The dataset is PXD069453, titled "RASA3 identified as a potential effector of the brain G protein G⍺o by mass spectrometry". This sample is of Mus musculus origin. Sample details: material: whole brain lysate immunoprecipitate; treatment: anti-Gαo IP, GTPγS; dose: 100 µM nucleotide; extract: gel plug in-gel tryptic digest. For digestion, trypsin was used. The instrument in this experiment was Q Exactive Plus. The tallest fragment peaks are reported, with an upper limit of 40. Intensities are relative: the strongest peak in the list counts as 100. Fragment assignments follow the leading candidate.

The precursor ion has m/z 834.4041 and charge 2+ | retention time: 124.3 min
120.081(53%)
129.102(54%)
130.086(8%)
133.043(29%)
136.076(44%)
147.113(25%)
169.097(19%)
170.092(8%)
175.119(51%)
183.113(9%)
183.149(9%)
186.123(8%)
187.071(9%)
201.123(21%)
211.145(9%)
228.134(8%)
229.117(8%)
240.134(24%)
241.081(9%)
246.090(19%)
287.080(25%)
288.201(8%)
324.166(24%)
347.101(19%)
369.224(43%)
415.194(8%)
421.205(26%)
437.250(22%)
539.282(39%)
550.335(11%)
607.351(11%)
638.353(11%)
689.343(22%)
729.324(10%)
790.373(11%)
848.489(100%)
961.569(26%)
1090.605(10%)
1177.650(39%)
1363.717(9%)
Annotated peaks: [(147.113, "y1 +K"), (539.282, "y5"), (638.353, "y6 +V"), (848.489, "y8 +PL"), (961.569, "y9 +L"), (1090.605, "y10 +Q[Deamidated]"), (1177.650, "y11 +S"), (1363.717, "y13 +GE"), (129.102, "y1-H2O"), (130.086, "y1-NH3"), (287.080, "b3-H2O"), (347.101, "internal-C[Carbamidomethyl]GE"), (120.081, "F immonium"), (133.043, "C(cam) immonium")]
Top hit: GSC[Carbamidomethyl]GESQ[Deamidated]LPLVSSAFK, very high
PTMs: carbamidomethylation on C3 and deamidation on Q7
Chemical formula: C71H114N18O26S
Theoretical neutral mass: 1666.7872 Da
Error: +3.8 ppm
Share of listed intensity explained: 50%
Bonds covered: 8 of 15
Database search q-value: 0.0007
Protein match: Ankyrin-2 (Ank2, Q8C8R3)
Protein positions: 2306-2321
Organism: Mus musculus